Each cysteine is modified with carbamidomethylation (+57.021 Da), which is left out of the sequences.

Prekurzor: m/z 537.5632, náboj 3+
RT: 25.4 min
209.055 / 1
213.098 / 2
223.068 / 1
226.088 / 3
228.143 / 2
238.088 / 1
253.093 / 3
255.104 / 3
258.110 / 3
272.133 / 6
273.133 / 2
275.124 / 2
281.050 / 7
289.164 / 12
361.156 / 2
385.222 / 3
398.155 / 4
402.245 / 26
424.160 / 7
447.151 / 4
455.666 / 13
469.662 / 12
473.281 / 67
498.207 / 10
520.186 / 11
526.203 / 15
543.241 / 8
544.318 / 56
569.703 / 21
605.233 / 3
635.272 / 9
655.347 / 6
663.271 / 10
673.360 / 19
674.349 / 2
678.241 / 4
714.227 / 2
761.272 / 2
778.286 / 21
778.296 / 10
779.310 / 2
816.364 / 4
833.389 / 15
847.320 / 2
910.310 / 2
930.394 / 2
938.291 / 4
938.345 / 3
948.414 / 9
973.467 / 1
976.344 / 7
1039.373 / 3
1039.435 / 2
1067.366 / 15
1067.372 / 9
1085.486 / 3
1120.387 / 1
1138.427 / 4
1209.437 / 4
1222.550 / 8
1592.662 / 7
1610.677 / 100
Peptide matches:
* (-17.03)-QNYHHDCEAAINR (high)
Modifications: cyclisation to pyroglutamate on the N-terminus
Elemental formula: C66H95N23O23S
Monoisotopic mass: 1609.6692 Da
Mass error: -0.9 ppm
Intensity explained: 78%
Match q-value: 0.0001
Residues the ladder does not order: Q1-Y3, N12-R13
Marked peaks:
209.055,b2-NH3
253.093,int. HD
272.133,y2-NH3
275.124,int. HH
289.164,y2
361.156,a3
385.222,y3-NH3
402.245,y3
469.662,b7²⁺
473.281,y4
498.207,a4
526.203,b4
543.241,y9²⁺
544.318,y5
569.703,b9²⁺
605.233,b10²⁺
655.347,y6-H2O
663.271,b5
673.360,y6
761.272,b6-NH3
778.286,b6
816.364,y7-NH3
833.389,y7
930.394,y8-H2O
948.414,y8
1039.373,a8
1067.366,b8
1085.486,y9
1120.387,b9-H2O
1209.437,b10
1222.550,y10
1610.677,p

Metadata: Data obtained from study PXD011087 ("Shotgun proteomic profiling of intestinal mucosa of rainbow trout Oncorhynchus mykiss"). Taxonomy: Oncorhynchus mykiss. The peptides come from proteins digested with trypsin. Analysis was carried out on TripleTOF 5600.